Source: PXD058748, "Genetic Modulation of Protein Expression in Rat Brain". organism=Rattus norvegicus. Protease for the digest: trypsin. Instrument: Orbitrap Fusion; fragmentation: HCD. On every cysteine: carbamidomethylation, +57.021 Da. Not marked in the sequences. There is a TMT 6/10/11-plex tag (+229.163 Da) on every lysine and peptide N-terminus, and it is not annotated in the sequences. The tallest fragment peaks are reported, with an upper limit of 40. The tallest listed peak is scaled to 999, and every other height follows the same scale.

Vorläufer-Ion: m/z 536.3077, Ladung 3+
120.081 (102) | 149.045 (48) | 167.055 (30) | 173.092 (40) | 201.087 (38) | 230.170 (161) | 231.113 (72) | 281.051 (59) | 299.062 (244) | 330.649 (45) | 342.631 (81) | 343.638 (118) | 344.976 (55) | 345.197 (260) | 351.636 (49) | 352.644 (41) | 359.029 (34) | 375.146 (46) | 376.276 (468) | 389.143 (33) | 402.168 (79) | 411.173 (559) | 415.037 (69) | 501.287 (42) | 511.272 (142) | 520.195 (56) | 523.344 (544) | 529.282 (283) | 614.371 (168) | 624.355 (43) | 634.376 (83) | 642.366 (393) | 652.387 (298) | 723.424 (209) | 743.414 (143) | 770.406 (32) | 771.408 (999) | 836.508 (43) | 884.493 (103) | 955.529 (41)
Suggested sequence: DPSLELAEFK
Reliability: 0.99
Not ruled out: none
Matched intensity: 72%
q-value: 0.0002
Observed mass: 1605.901 Da
Identified fragments: 376.276 is y1 +K, 523.344 is y2 +F, 652.387 is y3 +E, 723.424 is y4 +A, 836.508 is y5 +L, 345.197 is b1 +D, 529.282 is b3 +PS, 642.366 is b4 +L, 771.408 is b5 +E, 884.493 is b6 +L, 955.529 is b7 +A, 634.376 is y3-H2O, 511.272 is b3-H2O, 624.355 is b4-H2O, 501.287 is a3, 614.371 is a4, 743.414 is a5, 173.092 is internal AE-CO, 201.087 is internal AE, 120.081 is immonium F, 230.170 is cleaved tag